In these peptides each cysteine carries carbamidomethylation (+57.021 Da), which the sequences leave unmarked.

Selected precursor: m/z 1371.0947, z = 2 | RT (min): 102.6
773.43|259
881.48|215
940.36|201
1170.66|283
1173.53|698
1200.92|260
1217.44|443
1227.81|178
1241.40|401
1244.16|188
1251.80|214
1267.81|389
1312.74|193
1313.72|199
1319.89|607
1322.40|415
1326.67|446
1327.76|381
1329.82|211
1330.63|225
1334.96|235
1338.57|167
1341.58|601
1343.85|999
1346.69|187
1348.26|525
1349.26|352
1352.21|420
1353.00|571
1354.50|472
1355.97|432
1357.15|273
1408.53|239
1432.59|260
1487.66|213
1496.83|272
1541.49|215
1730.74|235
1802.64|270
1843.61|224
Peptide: NEDLAELLNGMDEELDS(+79.97)PEELGTK
Reliability: tentative, 60%
Other candidates: -
Measured neutral mass: 2740.175 Da
Annotated peaks: 773.43 = y7, 881.48 = b8-NH3, 940.36 = y8, 1322.40 = p-H3PO4²⁺, 1408.53 = y12-H2O, 1541.49 = y13, 1843.61 = y16

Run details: The sample is from Mus musculus. Global hippocampal phosphoproteome profiling of the 5XFAD familial Alzheimer's disease mouse model versus wild-type mice across three ages (three, six and nine months) with equal numbers of males and females. These runs belong to the nine-month time point. Recorded for this sample: material: hippocampus; time: 9 months of age; extract: TiO2-enriched phosphopeptides. The peptides result from digestion with trypsin. Recorded with CID fragmentation (instrument: LTQ Orbitrap Elite). MS2 resolution: low (0.5 m/z tolerance).